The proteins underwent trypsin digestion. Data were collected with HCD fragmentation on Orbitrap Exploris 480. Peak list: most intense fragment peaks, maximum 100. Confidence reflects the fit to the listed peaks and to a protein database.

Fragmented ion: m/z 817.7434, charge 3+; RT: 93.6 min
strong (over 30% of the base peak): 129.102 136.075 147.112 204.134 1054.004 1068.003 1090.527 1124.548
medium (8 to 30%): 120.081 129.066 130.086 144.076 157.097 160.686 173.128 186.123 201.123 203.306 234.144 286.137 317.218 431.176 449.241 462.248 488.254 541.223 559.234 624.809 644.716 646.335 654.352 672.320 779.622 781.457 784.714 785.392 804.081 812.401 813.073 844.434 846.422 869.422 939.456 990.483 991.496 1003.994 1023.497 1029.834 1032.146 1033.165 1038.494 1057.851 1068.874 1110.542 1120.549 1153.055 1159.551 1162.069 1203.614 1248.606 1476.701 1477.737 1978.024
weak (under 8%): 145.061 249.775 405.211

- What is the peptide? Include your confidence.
  VTNERMLFEQIDNMRQEIGK (firm)

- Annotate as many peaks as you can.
  120.081 = imm(F) | 129.102 = y1-H2O | 130.086 = y1-NH3 | 147.112 = y1 | 173.128 = a2 | 186.123 = y2-H2O | 201.123 = b2 | 204.134 = y2 | 317.218 = y3 | 488.254 = y8^2 | 624.809 = b10^2 | 784.714 = y19^3 | 844.434 = b7 | 939.456 = b15^2 | 991.496 = b8 | 1068.003 = b17^2 | 1090.527 = y9 | 1120.549 = b9 | 1124.548 = b18^2 | 1153.055 = b19^2 | 1203.614 = y10 | 1248.606 = b10 | 1476.701 = b12